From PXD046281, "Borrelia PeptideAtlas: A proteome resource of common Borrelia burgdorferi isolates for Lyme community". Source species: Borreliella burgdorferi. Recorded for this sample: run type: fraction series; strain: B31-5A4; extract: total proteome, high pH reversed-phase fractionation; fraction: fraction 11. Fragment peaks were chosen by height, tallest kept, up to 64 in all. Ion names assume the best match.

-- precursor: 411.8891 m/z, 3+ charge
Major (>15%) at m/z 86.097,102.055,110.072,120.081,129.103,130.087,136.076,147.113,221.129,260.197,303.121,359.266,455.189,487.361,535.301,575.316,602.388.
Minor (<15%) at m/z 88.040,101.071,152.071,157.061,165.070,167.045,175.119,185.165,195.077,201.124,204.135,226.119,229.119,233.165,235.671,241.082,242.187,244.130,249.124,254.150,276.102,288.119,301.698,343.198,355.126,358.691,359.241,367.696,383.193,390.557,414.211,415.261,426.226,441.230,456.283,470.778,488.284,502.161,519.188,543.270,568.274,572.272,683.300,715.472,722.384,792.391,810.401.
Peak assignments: y1 +K 147.113, y2 +L 260.197, y3 +V 359.266, y4 +K 487.361, y5 +D 602.388, y5^2+ 301.698, y6 +L 715.472, y7^2+ +N 415.261, b2 +M(+15.99)Q 276.102, b4 +EN 519.188, y1-18 129.103, y1-17 130.087, y2-18 242.187, y4-17^2+ 235.671, y8-18^2+ 470.778, y9-17^2+ 535.301, b4-64 455.189, b4-17 502.161, b5-64 568.274, b6-64 683.300, prec-64^3+ 390.557, internal DKV 343.198, internal LDKV 456.283, immonium L/I 86.097, immonium D 88.040, immonium Q 101.071, immonium E 102.055
Peptide: M(+15.99)QENLDKVLK
Confidence: near certain, 99%
Modified residues: oxidation on M1
Precursor mass error: +1.6 ppm
Share of listed intensity explained: 50%
Bond coverage: 8 of 9
Precursor neutral mass: 1232.645 Da
Residues the ladder does not order: M1-Q2